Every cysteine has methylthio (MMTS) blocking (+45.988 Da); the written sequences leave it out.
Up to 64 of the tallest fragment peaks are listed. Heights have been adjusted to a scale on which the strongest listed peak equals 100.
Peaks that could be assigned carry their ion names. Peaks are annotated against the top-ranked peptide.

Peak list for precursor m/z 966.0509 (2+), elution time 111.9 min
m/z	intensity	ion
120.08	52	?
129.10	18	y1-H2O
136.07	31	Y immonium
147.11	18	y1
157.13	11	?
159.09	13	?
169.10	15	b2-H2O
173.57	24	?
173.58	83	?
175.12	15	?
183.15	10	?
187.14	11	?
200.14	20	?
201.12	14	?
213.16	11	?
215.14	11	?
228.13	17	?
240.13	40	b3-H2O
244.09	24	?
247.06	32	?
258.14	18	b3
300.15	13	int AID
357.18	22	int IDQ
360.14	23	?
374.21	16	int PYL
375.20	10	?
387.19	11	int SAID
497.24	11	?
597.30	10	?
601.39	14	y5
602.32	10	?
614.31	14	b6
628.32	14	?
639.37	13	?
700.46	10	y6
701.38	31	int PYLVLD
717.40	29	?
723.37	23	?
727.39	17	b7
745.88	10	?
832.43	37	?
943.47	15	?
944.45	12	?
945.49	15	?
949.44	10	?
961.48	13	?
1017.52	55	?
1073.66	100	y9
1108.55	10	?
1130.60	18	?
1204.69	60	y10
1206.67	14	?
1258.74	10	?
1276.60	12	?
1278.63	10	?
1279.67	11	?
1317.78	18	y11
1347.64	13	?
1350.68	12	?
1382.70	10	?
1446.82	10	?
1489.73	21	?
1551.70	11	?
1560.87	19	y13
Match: VSAIDQLMPYLVLDILK
P(correct): 0.99
Next best: -
PTMs: none | Calculated mass: 1930.0849 Da | Share of listed intensity explained: 37% | Cleavages seen: 8 of 16 | Taxon: Mus musculus | Measured neutral mass: 1930.087 Da | Residues whose order the peaks leave open: V1-A3, D5-Q6, P9-L11, L13-L16

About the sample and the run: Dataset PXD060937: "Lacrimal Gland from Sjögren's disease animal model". Taxonomy: Mus musculus. Sample details: material: lacrimal gland; strain: NOR/LtJ (NOD-derived); health: Sjögren's disease model (dry eye); time: 38 weeks of age; extract: urea lysate, S-Trap tryptic digest. enzyme=trypsin. How were the spectra acquired? On Orbitrap Fusion ETD, using HCD.